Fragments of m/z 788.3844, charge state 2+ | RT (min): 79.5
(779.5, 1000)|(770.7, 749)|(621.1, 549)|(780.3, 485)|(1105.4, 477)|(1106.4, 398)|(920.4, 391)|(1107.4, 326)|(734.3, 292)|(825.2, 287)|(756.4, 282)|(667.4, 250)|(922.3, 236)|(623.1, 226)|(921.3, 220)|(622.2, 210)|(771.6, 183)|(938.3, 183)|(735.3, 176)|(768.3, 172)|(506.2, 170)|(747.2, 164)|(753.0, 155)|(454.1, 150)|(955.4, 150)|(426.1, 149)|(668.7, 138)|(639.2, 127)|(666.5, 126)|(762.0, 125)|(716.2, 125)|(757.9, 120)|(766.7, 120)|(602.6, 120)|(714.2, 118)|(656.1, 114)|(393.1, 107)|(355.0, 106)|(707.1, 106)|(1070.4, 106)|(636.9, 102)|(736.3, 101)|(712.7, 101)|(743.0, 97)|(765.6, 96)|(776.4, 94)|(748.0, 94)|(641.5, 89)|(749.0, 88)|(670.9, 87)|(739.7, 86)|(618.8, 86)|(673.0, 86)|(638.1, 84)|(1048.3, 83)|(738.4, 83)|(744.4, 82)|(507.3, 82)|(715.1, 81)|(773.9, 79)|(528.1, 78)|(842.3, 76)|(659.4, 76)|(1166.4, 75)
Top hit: QDAGVGQWIDLM(ox)AR
Estimated confidence: 99%
Modified residues: oxidation on M12
Molecular formula: C67H106N20O22S
Monoisotopic mass: 1574.7511 Da
Precursor error: +2.0 ppm
Explained intensity: 51%
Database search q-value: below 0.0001
Protein: Cardiolipin synthase A (clsA, Q8XCC6)
Protein positions: 250-263
Annotation:
(779.5, 1000) prec-H2O++|(770.7, 749) ?|(621.1, 549) y5|(780.3, 485) prec-NH3++|(1105.4, 477) y9|(1106.4, 398) y9 M+1|(920.4, 391) y7|(1107.4, 326) ?|(734.3, 292) y6|(825.2, 287) b8-NH3|(756.4, 282) ?|(667.4, 250) ?|(922.3, 236) ?|(623.1, 226) ?|(921.3, 220) y7 M+1|(622.2, 210) y5 M+1|(771.6, 183) ?|(938.3, 183) b9-NH3|(735.3, 176) y6 M+1|(768.3, 172) ?|(506.2, 170) y4|(747.2, 164) ?|(753.0, 155) ?|(454.1, 150) b5-NH3|(955.4, 150) b9|(426.1, 149) ?|(668.7, 138) ?|(639.2, 127) b7-NH3|(666.5, 126) ?|(762.0, 125) ?|(716.2, 125) ?|(757.9, 120) ?|(766.7, 120) ?|(602.6, 120) ?|(714.2, 118) ?|(656.1, 114) b7|(393.1, 107) y3|(355.0, 106) b4-NH3|(707.1, 106) ?|(1070.4, 106) b10|(636.9, 102) ?|(736.3, 101) ?|(712.7, 101) ?|(743.0, 97) ?|(765.6, 96) ?|(776.4, 94) ?|(748.0, 94) ?|(641.5, 89) ?|(749.0, 88) ?|(670.9, 87) ?|(739.7, 86) ?|(618.8, 86) ?|(673.0, 86) ?|(638.1, 84) ?|(1048.3, 83) y8|(738.4, 83) ?|(744.4, 82) ?|(507.3, 82) ?|(715.1, 81) ?|(773.9, 79) ?|(528.1, 78) b6|(842.3, 76) b8|(659.4, 76) ?|(1166.4, 75) b11-NH3

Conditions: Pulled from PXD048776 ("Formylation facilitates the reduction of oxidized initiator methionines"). The sample is from Escherichia coli. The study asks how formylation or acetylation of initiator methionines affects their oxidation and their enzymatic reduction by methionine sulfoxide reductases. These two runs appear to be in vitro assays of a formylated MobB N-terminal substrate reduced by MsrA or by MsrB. Sample details: method: C18 nanoLC, Orbitrap Fusion Lumos, positive mode, DDA CID. Enzyme: trypsin. The experiment used CID for fragmentation. The fragment scans are low resolution (about ±0.5 m/z).